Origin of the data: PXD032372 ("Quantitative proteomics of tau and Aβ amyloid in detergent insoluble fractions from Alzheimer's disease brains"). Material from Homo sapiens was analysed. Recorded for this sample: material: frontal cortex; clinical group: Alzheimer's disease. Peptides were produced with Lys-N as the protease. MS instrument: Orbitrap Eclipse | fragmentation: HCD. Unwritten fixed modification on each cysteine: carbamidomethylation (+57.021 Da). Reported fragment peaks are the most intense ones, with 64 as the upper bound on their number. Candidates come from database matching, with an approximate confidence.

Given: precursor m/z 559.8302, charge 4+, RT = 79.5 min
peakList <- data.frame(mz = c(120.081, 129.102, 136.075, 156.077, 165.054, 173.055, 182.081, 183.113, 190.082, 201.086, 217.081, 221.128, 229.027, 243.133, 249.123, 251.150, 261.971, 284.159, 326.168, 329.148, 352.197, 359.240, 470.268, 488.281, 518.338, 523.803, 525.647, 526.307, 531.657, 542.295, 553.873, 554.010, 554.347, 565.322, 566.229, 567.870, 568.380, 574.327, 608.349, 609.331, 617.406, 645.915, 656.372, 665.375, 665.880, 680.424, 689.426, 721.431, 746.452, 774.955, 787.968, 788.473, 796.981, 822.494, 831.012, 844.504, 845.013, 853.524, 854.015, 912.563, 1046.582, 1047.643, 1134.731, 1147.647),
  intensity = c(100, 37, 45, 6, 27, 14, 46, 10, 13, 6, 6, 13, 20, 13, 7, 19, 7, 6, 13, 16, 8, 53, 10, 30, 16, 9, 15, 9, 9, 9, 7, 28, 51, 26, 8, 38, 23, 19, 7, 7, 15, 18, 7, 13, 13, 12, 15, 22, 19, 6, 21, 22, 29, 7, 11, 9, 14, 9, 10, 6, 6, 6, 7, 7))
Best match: KIKDRLPLAVVGSNTIIEVNG (90%)
PTMs: none | Chemical formula: C99H174N28O30 | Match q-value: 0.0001 | Neutral mass: 2235.292 Da | Order taken from the database: K1-A9, I17-V19, N20-G21
Marked peaks:
mz,ion
190.082,y2
518.338,b9 2+
1134.731,b10
567.870,b10 2+
617.406,b11 2+
645.915,b12 2+
689.426,b13 2+
746.452,b14 2+
796.981,b15 2+
531.657,b15 3+
853.524,b16 2+
173.055,y2-NH3
680.424,b13-H2O 2+
787.968,b15-H2O 2+
788.473,b15-NH3 2+
844.504,b16-H2O 2+
845.013,b16-NH3 2+